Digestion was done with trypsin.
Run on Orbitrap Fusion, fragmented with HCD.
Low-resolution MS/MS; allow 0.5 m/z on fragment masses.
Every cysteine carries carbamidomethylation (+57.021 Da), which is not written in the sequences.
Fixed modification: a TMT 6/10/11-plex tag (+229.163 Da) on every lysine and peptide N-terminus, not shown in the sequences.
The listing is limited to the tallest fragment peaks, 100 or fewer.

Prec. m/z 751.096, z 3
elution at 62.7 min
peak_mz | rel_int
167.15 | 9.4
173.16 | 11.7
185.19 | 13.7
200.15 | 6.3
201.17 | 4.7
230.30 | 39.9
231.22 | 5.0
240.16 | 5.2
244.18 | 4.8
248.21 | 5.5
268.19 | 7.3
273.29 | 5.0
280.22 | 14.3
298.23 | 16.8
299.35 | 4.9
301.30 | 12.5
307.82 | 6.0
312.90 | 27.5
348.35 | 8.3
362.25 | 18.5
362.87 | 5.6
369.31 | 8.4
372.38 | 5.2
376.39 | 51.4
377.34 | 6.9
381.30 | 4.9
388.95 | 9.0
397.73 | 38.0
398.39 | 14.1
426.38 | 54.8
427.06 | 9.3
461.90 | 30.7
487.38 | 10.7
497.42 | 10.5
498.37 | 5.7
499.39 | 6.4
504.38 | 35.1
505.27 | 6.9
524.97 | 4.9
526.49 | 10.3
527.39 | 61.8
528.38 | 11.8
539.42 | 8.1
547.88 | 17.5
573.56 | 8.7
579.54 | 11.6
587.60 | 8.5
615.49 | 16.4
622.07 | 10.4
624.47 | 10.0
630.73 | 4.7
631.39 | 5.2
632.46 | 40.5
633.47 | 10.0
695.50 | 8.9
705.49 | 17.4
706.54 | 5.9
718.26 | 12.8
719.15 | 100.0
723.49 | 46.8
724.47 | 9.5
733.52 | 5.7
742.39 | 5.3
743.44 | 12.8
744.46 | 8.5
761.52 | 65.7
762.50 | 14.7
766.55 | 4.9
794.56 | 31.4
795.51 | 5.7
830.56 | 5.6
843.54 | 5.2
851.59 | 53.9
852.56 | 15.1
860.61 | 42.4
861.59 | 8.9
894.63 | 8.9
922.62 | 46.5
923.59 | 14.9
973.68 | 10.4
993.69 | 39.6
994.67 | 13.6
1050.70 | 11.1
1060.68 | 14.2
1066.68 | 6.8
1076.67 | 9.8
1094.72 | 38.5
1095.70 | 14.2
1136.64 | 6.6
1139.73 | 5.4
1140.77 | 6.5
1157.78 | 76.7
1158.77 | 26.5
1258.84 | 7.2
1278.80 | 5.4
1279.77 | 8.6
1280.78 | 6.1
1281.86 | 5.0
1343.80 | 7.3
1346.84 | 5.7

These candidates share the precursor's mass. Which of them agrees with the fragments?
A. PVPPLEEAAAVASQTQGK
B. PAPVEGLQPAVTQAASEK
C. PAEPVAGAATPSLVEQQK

C: PAEPVAGAATPSLVEQQK.

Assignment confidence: confident, 99%
Assignments: 376.39 -> y1, 504.38 -> y2, 632.46 -> y3, 761.52 -> y4, 860.61 -> y5, 973.68 -> y6, 1060.68 -> y7, 1157.78 -> y8, 579.54 -> y8²⁺, 1258.84 -> y9, 398.39 -> b2, 527.39 -> b3, 624.47 -> b4, 312.90 -> b4²⁺, 723.49 -> b5, 794.56 -> b6, 851.59 -> b7, 426.38 -> b7²⁺, 922.62 -> b8, 461.90 -> b8²⁺, 993.69 -> b9, 497.42 -> b9²⁺, 1094.72 -> b10, 547.88 -> b10²⁺, 1278.80 -> b12, 615.49 -> y3-NH3, 743.44 -> y4-H2O, 843.54 -> y5-NH3, 1139.73 -> y8-H2O, 1140.77 -> y8-NH3, 705.49 -> b5-H2O, 1076.67 -> b10-H2O, 587.60 -> b11-H2O²⁺, 499.39 -> a3, 695.50 -> a5, 766.55 -> a6, 894.63 -> a8, 487.38 -> y2-NH3 or y6²⁺, 377.34 -> y1 iso1, 505.27 -> y2 iso1, 528.38 -> b3 iso1, 633.47 -> y3 iso1, 706.54 -> b5-H2O iso1, 724.47 -> b5 iso1, 762.50 -> y4 iso1, 795.51 -> b6 iso1, 852.56 -> b7 iso1, 861.59 -> y5 iso1, 923.59 -> b8 iso1, 994.67 -> b9 iso1, 1095.70 -> b10 iso1, 1158.77 -> y8 iso1